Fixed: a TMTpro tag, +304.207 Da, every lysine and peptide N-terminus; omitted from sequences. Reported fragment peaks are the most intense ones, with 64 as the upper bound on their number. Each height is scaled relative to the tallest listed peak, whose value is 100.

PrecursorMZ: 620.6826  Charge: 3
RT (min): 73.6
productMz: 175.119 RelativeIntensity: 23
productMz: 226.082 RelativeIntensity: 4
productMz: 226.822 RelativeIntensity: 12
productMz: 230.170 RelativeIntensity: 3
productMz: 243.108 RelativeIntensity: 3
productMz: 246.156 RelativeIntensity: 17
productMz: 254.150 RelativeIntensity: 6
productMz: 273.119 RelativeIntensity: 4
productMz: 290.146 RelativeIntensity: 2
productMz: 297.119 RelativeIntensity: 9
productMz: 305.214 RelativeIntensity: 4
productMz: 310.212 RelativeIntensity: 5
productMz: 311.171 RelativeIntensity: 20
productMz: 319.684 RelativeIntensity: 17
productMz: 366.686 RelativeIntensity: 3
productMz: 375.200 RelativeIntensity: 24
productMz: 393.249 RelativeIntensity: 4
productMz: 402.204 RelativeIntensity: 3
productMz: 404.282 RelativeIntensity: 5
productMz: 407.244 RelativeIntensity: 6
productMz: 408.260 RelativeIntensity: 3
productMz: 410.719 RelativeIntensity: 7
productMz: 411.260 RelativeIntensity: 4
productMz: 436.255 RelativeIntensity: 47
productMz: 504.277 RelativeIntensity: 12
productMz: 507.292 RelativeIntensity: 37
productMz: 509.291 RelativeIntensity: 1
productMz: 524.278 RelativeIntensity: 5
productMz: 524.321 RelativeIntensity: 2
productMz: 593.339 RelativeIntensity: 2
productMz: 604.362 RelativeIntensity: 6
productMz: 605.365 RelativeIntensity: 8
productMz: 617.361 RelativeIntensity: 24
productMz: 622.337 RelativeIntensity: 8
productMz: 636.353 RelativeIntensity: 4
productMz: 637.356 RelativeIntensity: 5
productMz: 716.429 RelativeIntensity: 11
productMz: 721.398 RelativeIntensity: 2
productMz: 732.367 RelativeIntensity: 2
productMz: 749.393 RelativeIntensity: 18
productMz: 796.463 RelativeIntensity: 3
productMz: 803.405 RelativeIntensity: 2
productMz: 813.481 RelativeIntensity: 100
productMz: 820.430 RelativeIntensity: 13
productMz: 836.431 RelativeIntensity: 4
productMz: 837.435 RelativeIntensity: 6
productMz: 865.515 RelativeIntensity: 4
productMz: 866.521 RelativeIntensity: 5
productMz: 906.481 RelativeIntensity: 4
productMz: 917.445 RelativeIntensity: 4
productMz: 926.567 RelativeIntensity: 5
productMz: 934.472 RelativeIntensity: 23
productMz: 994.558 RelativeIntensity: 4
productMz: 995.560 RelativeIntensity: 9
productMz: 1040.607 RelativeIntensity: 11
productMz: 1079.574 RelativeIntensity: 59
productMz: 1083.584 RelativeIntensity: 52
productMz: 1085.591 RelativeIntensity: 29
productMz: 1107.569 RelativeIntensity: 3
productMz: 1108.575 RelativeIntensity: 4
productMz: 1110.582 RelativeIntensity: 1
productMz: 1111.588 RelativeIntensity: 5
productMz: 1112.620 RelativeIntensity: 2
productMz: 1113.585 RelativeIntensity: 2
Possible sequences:
1. MANQANIPVITLDR (99%)
Formula: C74[13C]7H139N21[15N]2O24S | Share of listed intensity explained: 51% | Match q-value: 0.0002 | Observed mass: 1859.026 Da
Fragment assignments:
productMz: 175.119 RelativeIntensity: 23 id: y1
productMz: 226.082 RelativeIntensity: 4 id: unassigned
productMz: 226.822 RelativeIntensity: 12 id: unassigned
productMz: 230.170 RelativeIntensity: 3 id: unassigned
productMz: 243.108 RelativeIntensity: 3 id: int. NQ
productMz: 246.156 RelativeIntensity: 17 id: unassigned
productMz: 254.150 RelativeIntensity: 6 id: unassigned
productMz: 273.119 RelativeIntensity: 4 id: y2-17
productMz: 290.146 RelativeIntensity: 2 id: y2
productMz: 297.119 RelativeIntensity: 9 id: unassigned
productMz: 305.214 RelativeIntensity: 4 id: whole tag
productMz: 310.212 RelativeIntensity: 5 id: int. IPV
productMz: 311.171 RelativeIntensity: 20 id: unassigned
productMz: 319.684 RelativeIntensity: 17 id: unassigned
productMz: 366.686 RelativeIntensity: 3 id: unassigned
productMz: 375.200 RelativeIntensity: 24 id: unassigned
productMz: 393.249 RelativeIntensity: 4 id: unassigned
productMz: 402.204 RelativeIntensity: 3 id: unassigned
productMz: 404.282 RelativeIntensity: 5 id: unassigned
productMz: 407.244 RelativeIntensity: 6 id: y7^2+
productMz: 408.260 RelativeIntensity: 3 id: a1
productMz: 410.719 RelativeIntensity: 7 id: unassigned
productMz: 411.260 RelativeIntensity: 4 id: int. PVIT
productMz: 436.255 RelativeIntensity: 47 id: b1
productMz: 504.277 RelativeIntensity: 12 id: y4
productMz: 507.292 RelativeIntensity: 37 id: b2
productMz: 509.291 RelativeIntensity: 1 id: unassigned
productMz: 524.278 RelativeIntensity: 5 id: unassigned
productMz: 524.321 RelativeIntensity: 2 id: unassigned
productMz: 593.339 RelativeIntensity: 2 id: a3
productMz: 604.362 RelativeIntensity: 6 id: unassigned
productMz: 605.365 RelativeIntensity: 8 id: unassigned
productMz: 617.361 RelativeIntensity: 24 id: y5
productMz: 622.337 RelativeIntensity: 8 id: unassigned
productMz: 636.353 RelativeIntensity: 4 id: unassigned
productMz: 637.356 RelativeIntensity: 5 id: unassigned
productMz: 716.429 RelativeIntensity: 11 id: y6
productMz: 721.398 RelativeIntensity: 2 id: a4
productMz: 732.367 RelativeIntensity: 2 id: b4-17
productMz: 749.393 RelativeIntensity: 18 id: b4
productMz: 796.463 RelativeIntensity: 3 id: y7-17
productMz: 803.405 RelativeIntensity: 2 id: b5-17
productMz: 813.481 RelativeIntensity: 100 id: y7
productMz: 820.430 RelativeIntensity: 13 id: b5
productMz: 836.431 RelativeIntensity: 4 id: unassigned
productMz: 837.435 RelativeIntensity: 6 id: unassigned
productMz: 865.515 RelativeIntensity: 4 id: unassigned
productMz: 866.521 RelativeIntensity: 5 id: unassigned
productMz: 906.481 RelativeIntensity: 4 id: a6
productMz: 917.445 RelativeIntensity: 4 id: b6-17
productMz: 926.567 RelativeIntensity: 5 id: y8
productMz: 934.472 RelativeIntensity: 23 id: b6
productMz: 994.558 RelativeIntensity: 4 id: unassigned
productMz: 995.560 RelativeIntensity: 9 id: unassigned
productMz: 1040.607 RelativeIntensity: 11 id: y9
productMz: 1079.574 RelativeIntensity: 59 id: unassigned
productMz: 1083.584 RelativeIntensity: 52 id: unassigned
productMz: 1085.591 RelativeIntensity: 29 id: unassigned
productMz: 1107.569 RelativeIntensity: 3 id: unassigned
productMz: 1108.575 RelativeIntensity: 4 id: unassigned
productMz: 1110.582 RelativeIntensity: 1 id: unassigned
productMz: 1111.588 RelativeIntensity: 5 id: unassigned
productMz: 1112.620 RelativeIntensity: 2 id: unassigned
productMz: 1113.585 RelativeIntensity: 2 id: unassigned

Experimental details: Digestion was done with trypsin. Tandem mass spectra were obtained on Orbitrap Fusion Lumos.